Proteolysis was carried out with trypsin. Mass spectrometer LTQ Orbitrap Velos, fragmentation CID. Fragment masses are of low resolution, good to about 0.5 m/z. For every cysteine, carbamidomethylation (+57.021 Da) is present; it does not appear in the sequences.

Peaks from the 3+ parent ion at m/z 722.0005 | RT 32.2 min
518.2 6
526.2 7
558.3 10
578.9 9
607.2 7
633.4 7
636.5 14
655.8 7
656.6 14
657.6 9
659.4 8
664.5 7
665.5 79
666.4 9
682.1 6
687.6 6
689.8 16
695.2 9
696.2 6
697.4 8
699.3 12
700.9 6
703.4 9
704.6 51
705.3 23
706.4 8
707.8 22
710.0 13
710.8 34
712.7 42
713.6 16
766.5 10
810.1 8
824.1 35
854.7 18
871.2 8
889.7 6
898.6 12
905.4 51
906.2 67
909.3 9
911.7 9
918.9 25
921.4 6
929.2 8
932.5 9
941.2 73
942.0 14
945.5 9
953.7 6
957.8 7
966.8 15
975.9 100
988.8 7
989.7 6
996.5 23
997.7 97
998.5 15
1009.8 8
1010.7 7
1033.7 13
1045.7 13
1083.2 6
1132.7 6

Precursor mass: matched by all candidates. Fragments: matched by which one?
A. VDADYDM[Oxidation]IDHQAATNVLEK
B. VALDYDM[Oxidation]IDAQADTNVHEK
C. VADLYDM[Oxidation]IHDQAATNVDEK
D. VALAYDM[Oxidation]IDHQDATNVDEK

Choose D, VALAYDM[Oxidation]IDHQDATNVDEK. Matched b and y ions per candidate: 4 for A, 4 for B, 7 for C and 12 for D.

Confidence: 0.99
Ions assigned:
  518.2 b5
  578.9 y10^2+
  633.4 b6
  636.5 y11^2+
  665.5 y17^3+
  695.2 b12^2+
  766.5 y13^2+
  824.1 y14^2+
  905.4 y15^2+
  941.2 y16^2+
  997.7 y17^2+
  1009.8 b18^2+